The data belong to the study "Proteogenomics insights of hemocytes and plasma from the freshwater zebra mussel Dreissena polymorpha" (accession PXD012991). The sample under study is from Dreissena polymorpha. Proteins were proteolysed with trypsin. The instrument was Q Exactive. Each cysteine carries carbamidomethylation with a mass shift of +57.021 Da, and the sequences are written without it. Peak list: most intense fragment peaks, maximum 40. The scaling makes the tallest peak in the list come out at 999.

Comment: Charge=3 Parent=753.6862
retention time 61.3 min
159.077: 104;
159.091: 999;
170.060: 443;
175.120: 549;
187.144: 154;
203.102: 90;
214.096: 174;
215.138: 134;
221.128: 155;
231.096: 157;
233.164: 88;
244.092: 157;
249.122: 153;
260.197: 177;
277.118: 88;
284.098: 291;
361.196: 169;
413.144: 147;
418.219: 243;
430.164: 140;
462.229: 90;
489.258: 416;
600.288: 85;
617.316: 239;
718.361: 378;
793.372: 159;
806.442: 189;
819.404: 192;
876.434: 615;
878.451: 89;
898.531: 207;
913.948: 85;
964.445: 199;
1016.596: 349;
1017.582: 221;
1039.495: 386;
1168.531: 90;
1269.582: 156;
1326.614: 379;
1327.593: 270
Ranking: {"WNEFLDKGTEYGTTQGAWR": "99%"}
PTMs: none | Formula: C102H143N27O32 | Calculated mass: 2258.0392 Da | Bonds covered: 12 of 18 | Order taken from the database: W1-E3, F4-K7, G16-A17
Annotated peaks: {"int. GT": 159.077, "Imm-W": 159.091, "y1": 175.120, "int. TT": 203.102, "int. TE": 231.096, "int. NE": 244.092, "int. EF-28": 249.122, "int. EF": 277.118, "b2-17": 284.098, "y2": 361.196, "b3-17": 413.144, "b3": 430.164, "y4": 489.258, "y5-17": 600.288, "y5": 617.316, "y6": 718.361, "y7": 819.404, "y8": 876.434, "y9": 1039.495, "y10": 1168.531, "y11": 1269.582, "y12": 1326.614}